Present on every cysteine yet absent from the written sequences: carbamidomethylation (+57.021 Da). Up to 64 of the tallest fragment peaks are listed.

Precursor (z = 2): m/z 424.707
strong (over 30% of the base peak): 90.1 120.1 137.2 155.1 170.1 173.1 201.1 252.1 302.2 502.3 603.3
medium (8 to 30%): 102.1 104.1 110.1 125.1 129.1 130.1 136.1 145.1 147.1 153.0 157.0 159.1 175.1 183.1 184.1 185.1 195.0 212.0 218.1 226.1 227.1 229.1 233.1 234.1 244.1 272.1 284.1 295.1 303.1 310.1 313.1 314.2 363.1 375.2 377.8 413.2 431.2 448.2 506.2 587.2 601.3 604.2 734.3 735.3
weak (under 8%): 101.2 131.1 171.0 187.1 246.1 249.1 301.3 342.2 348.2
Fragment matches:
Imm-M: 104.1
Imm-F: 120.1
y1-H2O: 137.2
y1: 155.1
a2: 218.1
b2-NH3: 229.1
b2: 246.1
y4^2: 252.1
y2-H2O: 284.1
y2: 302.2
y3-H2O: 413.2
y3: 431.2
y4: 502.3
y5: 603.3
y5 iso1: 604.2
y6: 734.3
Assignment: NMTAEFK[Label:13C(6)15N(2)] (0.99)
PTMs: a heavy SILAC label on K7 | Molecular formula: C30[13C]6H57N7[15N]2O12S | Calculated mass: 847.3989 Da | Species: Homo sapiens | Measured neutral mass: 847.399 Da | Stretches of unproven order: none

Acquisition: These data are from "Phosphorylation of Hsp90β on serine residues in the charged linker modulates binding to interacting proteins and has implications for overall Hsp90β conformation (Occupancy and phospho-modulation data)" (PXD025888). Biological source: Homo sapiens. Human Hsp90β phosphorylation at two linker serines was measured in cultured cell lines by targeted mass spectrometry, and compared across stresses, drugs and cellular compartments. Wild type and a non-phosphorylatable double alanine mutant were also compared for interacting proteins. Instrument of acquisition: Orbitrap Fusion. Low-resolution MS/MS; allow 0.5 m/z on fragment masses.